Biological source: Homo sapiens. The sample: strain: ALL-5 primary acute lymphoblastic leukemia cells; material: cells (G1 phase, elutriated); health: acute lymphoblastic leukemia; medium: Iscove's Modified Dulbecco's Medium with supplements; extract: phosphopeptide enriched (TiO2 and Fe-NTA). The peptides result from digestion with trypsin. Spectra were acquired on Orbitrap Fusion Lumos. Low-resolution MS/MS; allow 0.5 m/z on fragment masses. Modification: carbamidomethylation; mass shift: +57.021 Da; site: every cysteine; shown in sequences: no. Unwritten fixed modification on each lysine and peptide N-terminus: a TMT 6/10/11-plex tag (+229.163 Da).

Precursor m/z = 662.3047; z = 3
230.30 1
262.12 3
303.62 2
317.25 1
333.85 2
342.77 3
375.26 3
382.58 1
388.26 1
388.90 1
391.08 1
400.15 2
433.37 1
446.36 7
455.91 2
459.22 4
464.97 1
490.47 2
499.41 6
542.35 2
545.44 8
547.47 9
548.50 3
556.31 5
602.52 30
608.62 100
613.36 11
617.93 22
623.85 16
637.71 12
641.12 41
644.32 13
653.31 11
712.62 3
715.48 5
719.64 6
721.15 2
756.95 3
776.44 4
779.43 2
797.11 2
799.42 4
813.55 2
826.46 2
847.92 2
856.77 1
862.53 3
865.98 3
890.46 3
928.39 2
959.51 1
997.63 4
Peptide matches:
  SAAM[Oxidation]LGNS[Phospho]EDHTALSR	99%
Chemical formula: C74[13C]4H131N23[15N]O32PS
Calculated mass: 1983.8924 Da
Mass error: -0.1 ppm
Backbone bonds with an ion: 8 of 15
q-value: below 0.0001
Precursor neutral mass: 1983.892 Da
Order taken from the database: S1-A3, M4-G6, S8-D10, S15-R16
Marked peaks:
y(2) 262.12
y(6)^2+ 342.77
y(3) 375.26
y(4) 446.36
b(3) 459.22
y(9)-98^2+ 499.41
y(5) 547.47
y(10)-98^2+ 556.31
b(10)-98^2+ 602.52
y(12)-98^2+ 641.12
b(13)-98^2+ 756.95
b(6) 776.44
b(14)-98^2+ 813.55
b(7) 890.46
b(8)-98 959.51
y(9)-98 997.63